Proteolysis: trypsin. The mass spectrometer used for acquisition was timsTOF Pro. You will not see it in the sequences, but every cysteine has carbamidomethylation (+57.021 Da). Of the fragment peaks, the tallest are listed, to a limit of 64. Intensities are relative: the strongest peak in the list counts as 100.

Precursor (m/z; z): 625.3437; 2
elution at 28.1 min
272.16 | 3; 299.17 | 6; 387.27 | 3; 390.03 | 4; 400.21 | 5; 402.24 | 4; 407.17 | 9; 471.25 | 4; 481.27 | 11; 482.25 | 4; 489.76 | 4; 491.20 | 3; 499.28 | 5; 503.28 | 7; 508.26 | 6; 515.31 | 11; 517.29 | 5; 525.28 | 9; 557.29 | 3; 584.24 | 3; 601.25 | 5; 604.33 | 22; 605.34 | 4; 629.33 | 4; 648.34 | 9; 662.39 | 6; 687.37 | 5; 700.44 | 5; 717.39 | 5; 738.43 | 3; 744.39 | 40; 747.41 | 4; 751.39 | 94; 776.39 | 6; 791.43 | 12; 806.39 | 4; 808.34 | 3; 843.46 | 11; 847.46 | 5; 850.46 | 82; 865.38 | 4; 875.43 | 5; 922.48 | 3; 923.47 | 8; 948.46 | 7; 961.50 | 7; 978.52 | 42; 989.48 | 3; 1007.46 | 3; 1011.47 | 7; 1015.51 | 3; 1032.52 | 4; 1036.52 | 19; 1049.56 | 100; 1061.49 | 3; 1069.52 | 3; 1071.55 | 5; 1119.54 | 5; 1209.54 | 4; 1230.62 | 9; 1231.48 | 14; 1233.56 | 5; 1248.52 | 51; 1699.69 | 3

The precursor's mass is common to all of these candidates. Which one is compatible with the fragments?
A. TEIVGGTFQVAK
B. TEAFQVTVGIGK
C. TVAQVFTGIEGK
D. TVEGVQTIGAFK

Option: C; peptide: TVAQVFTGIEGK.

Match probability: 99%
What each peak is:
y5+ 503.28
y6+ 604.33
y7+ 751.39
y8+ 850.46
y9+ 978.52
y9++ 489.76
y10+ 1049.56
y10++ 525.28
b3+ 272.16
b4+ 400.21
b5+ 499.28
b7+ 747.41
y9-NH3+ 961.50
y10-NH3+ 1032.52
b5-H2O+ 481.27
b5-NH3+ 482.25
b6-NH3+ 629.33
VAQ internal 299.17